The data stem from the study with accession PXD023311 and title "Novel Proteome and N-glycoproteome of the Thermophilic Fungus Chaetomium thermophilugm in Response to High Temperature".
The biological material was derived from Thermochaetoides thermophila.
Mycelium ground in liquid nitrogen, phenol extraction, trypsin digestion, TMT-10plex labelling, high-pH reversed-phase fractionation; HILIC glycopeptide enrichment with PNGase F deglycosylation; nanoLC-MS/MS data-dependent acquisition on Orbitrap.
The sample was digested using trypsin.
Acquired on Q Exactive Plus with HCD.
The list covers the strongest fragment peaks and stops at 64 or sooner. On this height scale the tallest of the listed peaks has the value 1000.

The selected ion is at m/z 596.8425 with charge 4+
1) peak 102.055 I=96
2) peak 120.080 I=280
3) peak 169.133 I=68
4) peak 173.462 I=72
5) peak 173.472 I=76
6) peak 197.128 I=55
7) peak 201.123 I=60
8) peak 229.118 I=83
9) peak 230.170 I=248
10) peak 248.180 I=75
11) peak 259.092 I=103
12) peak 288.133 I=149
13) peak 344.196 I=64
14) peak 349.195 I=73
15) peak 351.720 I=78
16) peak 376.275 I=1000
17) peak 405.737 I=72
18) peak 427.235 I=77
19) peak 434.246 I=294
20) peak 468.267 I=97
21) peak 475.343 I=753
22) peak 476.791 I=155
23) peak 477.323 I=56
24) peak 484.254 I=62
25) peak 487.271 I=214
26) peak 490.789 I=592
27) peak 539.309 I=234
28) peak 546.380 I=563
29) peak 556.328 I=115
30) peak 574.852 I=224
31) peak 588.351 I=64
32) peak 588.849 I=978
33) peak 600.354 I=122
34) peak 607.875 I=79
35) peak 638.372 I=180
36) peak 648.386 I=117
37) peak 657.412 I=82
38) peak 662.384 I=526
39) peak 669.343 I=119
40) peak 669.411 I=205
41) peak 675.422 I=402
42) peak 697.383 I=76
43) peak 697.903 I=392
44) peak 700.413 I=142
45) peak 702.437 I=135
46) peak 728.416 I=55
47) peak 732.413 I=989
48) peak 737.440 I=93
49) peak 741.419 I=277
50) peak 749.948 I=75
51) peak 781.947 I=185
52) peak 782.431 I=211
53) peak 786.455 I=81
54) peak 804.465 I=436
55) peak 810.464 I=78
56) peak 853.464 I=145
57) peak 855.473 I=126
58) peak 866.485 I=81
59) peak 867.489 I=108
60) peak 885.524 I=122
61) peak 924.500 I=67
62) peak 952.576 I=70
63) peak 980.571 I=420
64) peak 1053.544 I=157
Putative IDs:
1. (tmt)-AGTTHLGLPVFASVEEAVK(tmt) (confidence 99%)
Mods: a TMT 6/10/11-plex tag on the N-terminus and a TMT 6/10/11-plex tag on K19 | Molecular formula: C103[13C]8H180N24[15N]2O31 | Cleavages seen: 13 of 18 | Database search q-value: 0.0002 | Protein: Succinate--CoA ligase [ADP-forming] subunit alpha, mitochondrial (CTHT_0068800, G0SH58) | Residues: 79-97 | Precursor neutral mass: 2383.341 Da
Assignments:
ion	m/z
y1	376.275
b13-H2O 2+	732.413
b10 2+	588.849
y2	475.343
b8 2+	490.789
y3	546.380
b11 2+	662.384
y5	804.465
b8	980.571
y4	675.422
b12 2+	697.903
b7 2+	434.246
immonium F	120.080
b13 2+	741.419
whole tag	230.170
y7-NH3 2+	487.271
b14-H2O 2+	781.947
b15 2+	855.473
y6-H2O	885.524
b7	867.489
EE internal	259.092
immonium E	102.055
VE internal	229.118
y4-H2O	657.412
y5-H2O	786.455
b6	810.464
b5	697.383
b5 2+	349.195
b6 2+	405.737
a8	952.576
PV-CO internal	169.133
PVF internal	344.196
VE-CO internal	201.123
PV internal	197.128